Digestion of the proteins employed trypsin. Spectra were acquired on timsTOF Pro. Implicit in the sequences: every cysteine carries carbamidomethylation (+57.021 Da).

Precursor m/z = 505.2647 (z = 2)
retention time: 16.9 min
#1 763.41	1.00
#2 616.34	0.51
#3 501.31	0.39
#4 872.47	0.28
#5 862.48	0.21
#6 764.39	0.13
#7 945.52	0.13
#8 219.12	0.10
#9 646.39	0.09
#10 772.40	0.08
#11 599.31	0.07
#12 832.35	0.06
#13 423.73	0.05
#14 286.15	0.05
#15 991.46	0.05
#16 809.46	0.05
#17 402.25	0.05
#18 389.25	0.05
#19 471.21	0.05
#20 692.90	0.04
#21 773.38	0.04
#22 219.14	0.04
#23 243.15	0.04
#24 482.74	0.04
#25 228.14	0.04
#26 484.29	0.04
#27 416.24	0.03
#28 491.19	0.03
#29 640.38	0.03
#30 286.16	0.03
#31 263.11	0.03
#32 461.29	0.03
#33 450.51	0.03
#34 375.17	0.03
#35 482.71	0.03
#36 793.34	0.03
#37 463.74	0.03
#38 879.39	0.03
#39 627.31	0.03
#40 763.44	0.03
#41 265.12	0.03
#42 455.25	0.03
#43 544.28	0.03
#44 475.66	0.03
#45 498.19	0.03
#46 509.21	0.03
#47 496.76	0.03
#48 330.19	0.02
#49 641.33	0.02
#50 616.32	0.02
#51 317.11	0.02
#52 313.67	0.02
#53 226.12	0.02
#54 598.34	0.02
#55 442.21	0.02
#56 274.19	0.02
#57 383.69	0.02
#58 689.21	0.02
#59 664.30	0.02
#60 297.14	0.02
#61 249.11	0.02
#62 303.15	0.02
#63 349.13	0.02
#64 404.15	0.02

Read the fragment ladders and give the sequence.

Precursor record: m/z 505.2647 | charge 2+ | neutral mass 1008.515 Da.

y ladder (C-terminus first), start = water + proton (19.018):
y? 402.25: +383.23 = unidentified residues
y? 501.31: +99.06 = V
y? 616.34: +115.03 = D
y? 763.41: +147.07 = F
y? 862.48: +99.07 = V
From the final y ion to the full peptide (MH+): 147.04 = M(+15.99)

That gives M(ox)VFDV<gap 383.23>; these steps do not settle the rest.

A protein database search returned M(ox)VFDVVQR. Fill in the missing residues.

VQR accounts for the 383.23 gap (calc. 383.228).
Peptide mass: 1008.506 Da (calculated).

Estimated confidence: 99%
Annotated peaks:
219.12  a2
286.15  y2-NH3
402.25  y3
484.29  y4-NH3
491.19  b4-H2O
496.76  precursor-NH3^2
501.31  y4
509.21  b4
544.28  b5-CH4SO
598.34  y5-H2O
599.31  y5-NH3
616.34  y5
763.41  y6
862.48  y7